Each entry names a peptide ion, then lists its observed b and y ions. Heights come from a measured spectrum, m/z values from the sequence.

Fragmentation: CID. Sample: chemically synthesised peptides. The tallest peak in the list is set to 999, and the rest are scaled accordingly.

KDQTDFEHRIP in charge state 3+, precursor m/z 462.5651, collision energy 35
186.598 10 b(3)++
229.155 40 y(2)
237.121 20 b(4)++
244.129 50 b(2)
261.661 290 y(4)++
294.635 40 b(5)++
326.182 40 y(5)++
368.169 30 b(6)++
372.188 50 b(3)
385.256 160 y(3)
399.716 539 y(6)++
432.690 140 b(7)++
457.230 999 y(7)++
473.235 20 b(4)
501.220 80 b(8)++
507.754 70 y(8)++
522.315 350 y(4)
571.783 500 y(9)++
579.270 190 b(9)++
588.262 300 b(5)
629.297 909 y(10)++
635.812 350 b(10)++
651.357 80 y(5)
735.331 60 b(6)
798.426 30 y(6)
864.373 50 b(7)

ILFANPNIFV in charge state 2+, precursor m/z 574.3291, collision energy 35
227.175 22 b(2)
265.155 455 y(2)
374.244 33 b(3)
378.239 22 y(3)
445.281 44 b(4)
492.282 22 y(4)
559.324 355 b(5)
589.334 344 y(5)
703.377 78 y(6)
770.420 44 b(7)
774.414 44 y(7)
883.504 999 b(8)
1030.572 222 b(9)

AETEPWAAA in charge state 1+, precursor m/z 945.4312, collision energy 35
515.261 639 y(5)
644.304 40 y(6)
714.309 150 b(6)
745.352 50 y(7)
785.346 709 b(7)
856.384 999 b(8)

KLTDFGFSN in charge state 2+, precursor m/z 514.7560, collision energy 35
220.093 475 y(2)
242.186 175 b(2)
331.679 50 b(6)++
343.234 225 b(3)
367.161 100 y(3)
405.213 25 b(7)++
424.183 400 y(4)
448.729 150 b(8)++
458.261 450 b(4)
571.251 300 y(5)
605.329 549 b(5)
662.351 200 b(6)
686.278 275 y(6)
787.326 275 y(7)
809.419 999 b(7)
896.451 724 b(8)
900.410 350 y(8)

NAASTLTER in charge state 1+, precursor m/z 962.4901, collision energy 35
304.162 110 y(2)
344.156 160 b(4)
405.209 240 y(3)
445.204 110 b(5)
518.293 689 y(4)
558.288 480 b(6)
619.341 529 y(5)
659.336 110 b(7)
706.373 519 y(6)
777.410 999 y(7)
788.378 350 b(8)
848.447 400 y(8)

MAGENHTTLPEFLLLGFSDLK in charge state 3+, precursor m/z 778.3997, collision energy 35
260.106 40 b(3)
371.153 10 b(7)++
375.224 120 y(3)
389.149 20 b(4)
446.761 10 y(8)++
462.256 110 y(4)
478.219 10 b(9)++
503.192 20 b(5)
526.745 10 b(10)++
591.266 60 b(11)++
609.324 290 y(5)
640.251 30 b(6)
641.358 10 y(11)++
664.801 100 b(12)++
666.346 999 y(6)
689.884 140 y(12)++
721.343 380 b(13)++
741.298 60 b(7)
746.427 70 y(13)++
834.427 769 b(15)++
847.474 20 y(15)++
862.937 360 b(16)++
892.514 140 y(8)
936.472 160 b(17)++
955.430 90 b(9)
973.025 30 y(17)++
979.988 420 b(18)++
1005.598 50 y(9)
1037.546 120 y(18)++
1052.483 30 b(10)
1094.043 150 b(20)++
1101.576 50 y(20)++
1152.666 10 y(10)
1181.526 20 b(11)
1328.594 10 b(12)
1441.678 20 b(13)

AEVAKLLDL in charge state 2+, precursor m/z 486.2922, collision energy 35
201.087 619 b(2)
247.129 380 y(2)
300.155 200 b(3)
301.200 20 y(5)++
360.213 40 y(3)
371.193 100 b(4)
386.252 150 y(7)++
420.745 150 b(8)++
450.774 30 y(8)++
473.297 90 y(4)
499.287 50 b(5)
601.392 150 y(5)
612.372 60 b(6)
672.429 509 y(6)
725.456 579 b(7)
771.497 999 y(7)
840.483 260 b(8)

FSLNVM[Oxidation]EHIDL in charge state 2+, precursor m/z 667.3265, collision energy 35
235.108 50 b(2)
247.129 60 y(2)
348.192 20 b(3)
360.213 10 y(3)
436.713 10 y(7)++
462.235 70 b(4)
487.724 40 b(8)++
493.734 20 y(8)++
497.272 80 y(4)
544.266 180 b(9)++
550.276 300 y(9)++
561.303 150 b(5)
593.792 190 y(10)++
601.779 999 b(10)++
626.314 130 y(5)
708.339 40 b(6)
773.350 509 y(6)
837.381 80 b(7)
872.418 230 y(7)
974.440 50 b(8)
986.461 320 y(8)
1087.524 100 b(9)
1099.545 140 y(9)
1186.577 50 y(10)
1202.551 20 b(10)

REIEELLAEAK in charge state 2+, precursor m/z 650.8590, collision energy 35
218.150 210 y(2)
286.151 20 b(2)
329.164 120 b(5)++
347.193 50 y(3)
385.706 40 b(6)++
399.235 20 b(3)
418.230 110 y(4)
442.248 120 b(7)++
477.766 80 b(8)++
528.278 110 b(4)
531.314 70 y(5)
542.288 30 b(9)++
644.398 70 y(6)
657.320 110 b(5)
770.404 330 b(6)
773.440 70 y(7)
883.488 450 b(7)
902.483 20 y(8)
954.525 360 b(8)
1015.567 30 y(9)
1083.568 999 b(9)
1144.610 40 y(10)
1154.605 380 b(10)

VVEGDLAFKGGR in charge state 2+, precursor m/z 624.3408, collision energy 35
199.144 90 b(2)
232.140 20 y(2)
289.162 220 y(3)
328.187 50 b(3)
374.727 80 y(7)++
385.208 40 b(4)
417.257 200 y(4)
432.240 30 y(8)++
460.751 310 y(9)++
480.263 20 b(9)++
500.235 140 b(5)
525.272 999 y(10)++
537.285 30 b(11)++
564.325 420 y(5)
574.807 470 y(11)++
613.319 90 b(6)
635.362 430 y(6)
684.356 90 b(7)
748.446 380 y(7)
831.425 60 b(8)
863.473 120 y(8)
920.495 420 y(9)
959.520 30 b(9)
1016.541 20 b(10)
1049.537 589 y(10)
1073.563 50 b(11)